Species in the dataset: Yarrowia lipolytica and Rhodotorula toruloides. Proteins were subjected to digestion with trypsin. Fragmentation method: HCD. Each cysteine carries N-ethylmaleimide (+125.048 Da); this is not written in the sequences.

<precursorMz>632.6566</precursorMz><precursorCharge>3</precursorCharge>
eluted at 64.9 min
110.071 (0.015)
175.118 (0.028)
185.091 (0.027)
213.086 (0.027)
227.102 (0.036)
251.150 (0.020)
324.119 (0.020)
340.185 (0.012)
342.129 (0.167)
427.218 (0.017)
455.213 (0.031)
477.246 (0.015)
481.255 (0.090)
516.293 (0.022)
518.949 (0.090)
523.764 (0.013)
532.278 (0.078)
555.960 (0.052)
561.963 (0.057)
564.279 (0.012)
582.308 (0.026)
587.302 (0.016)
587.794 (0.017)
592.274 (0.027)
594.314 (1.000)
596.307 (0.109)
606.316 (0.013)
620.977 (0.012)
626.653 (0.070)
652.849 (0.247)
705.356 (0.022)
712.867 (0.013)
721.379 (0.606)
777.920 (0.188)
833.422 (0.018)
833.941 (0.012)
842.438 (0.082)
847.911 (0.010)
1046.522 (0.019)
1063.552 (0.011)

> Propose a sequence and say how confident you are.
DPEIHLQPMYRPPFR, confident

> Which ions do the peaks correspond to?
175.12 [y1]; 516.29 [y4]; 1063.55 [y8]; 532.28 [y8^2]; 596.31 [y9^2]; 652.85 [y10^2]; 721.38 [y11^2]; 777.92 [y12^2]; 518.95 [y12^3]; 842.44 [y13^2]; 561.96 [y13^3]; 594.31 [y14^3]; 213.09 [b2]; 342.13 [b3]; 455.21 [b4]; 592.27 [b5]; 705.36 [b6]; 1046.52 [y8-17]; 523.76 [y8-17^2]; 587.79 [y9-17^2]; 712.87 [y11-17^2]; 324.12 [b3-18]; 185.09 [a2]; 427.22 [a4]; 564.28 [a5]; 626.65 [prec-18^3]; 227.10 [internal PE]; 251.15 [internal IH]; 340.19 [internal PEI]; 477.25 [internal PEIH]; 110.07 [Imm-H]